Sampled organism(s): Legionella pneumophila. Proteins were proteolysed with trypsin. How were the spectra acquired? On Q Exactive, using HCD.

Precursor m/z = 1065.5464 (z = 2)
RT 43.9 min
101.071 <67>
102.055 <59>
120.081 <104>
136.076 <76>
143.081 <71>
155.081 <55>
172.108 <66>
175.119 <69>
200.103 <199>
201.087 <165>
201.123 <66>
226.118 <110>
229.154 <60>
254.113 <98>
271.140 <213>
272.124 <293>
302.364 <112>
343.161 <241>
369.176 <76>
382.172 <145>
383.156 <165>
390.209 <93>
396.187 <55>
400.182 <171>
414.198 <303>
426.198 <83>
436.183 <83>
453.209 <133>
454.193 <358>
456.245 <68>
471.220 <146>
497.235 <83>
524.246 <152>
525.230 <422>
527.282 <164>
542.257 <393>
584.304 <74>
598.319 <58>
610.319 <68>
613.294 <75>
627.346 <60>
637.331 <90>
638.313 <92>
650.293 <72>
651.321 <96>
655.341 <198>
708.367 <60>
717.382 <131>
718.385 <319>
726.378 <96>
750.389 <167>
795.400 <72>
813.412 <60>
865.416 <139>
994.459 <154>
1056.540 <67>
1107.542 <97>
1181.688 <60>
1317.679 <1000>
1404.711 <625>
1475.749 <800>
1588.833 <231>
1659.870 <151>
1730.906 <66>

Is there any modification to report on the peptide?
Negative.

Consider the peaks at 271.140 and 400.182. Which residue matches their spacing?
The difference is 129.042, which corresponds to glutamate (E), residue mass 129.043.

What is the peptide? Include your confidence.
QAAEAAIASPLLEDVNFSGAR
Match confidence: 0.99

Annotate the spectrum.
{"101.071": "a1+", "102.055": "immonium E", "120.081": "immonium F", "143.081": "int. AA", "172.108": "a2+", "175.119": "y1+", "200.103": "b2+", "201.087": "int. AE", "254.113": "b3-NH3+", "271.140": "b3+", "272.124": "int. AAE", "343.161": "int. AAEA", "382.172": "b4-H2O+", "383.156": "b4-NH3+", "390.209": "y4+", "400.182": "b4+", "453.209": "b5-H2O+", "454.193": "b5-NH3+", "471.220": "b5+", "524.246": "b6-H2O+", "525.230": "b6-NH3+", "542.257": "b6+", "627.346": "a7+", "637.331": "b7-H2O+", "638.313": "b7-NH3+", "651.321": "y6+", "655.341": "b7+", "708.367": "b8-H2O+", "726.378": "b8+", "750.389": "y7+", "795.400": "b9-H2O+", "813.412": "b9+", "865.416": "y8+", "994.459": "y9+", "1056.540": "precursor-H2O++", "1107.542": "y10+", "1317.679": "y12+", "1404.711": "y13+", "1475.749": "y14+", "1588.833": "y15+", "1659.870": "y16+", "1730.906": "y17+"}

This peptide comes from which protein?
Cell division protein FtsZ (ftsZ, A0A2S6EV62), residues 241 to 261.

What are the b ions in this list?
b2, b3, b4, b5, b6, b7, b8 and b9.

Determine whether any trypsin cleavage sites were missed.
No.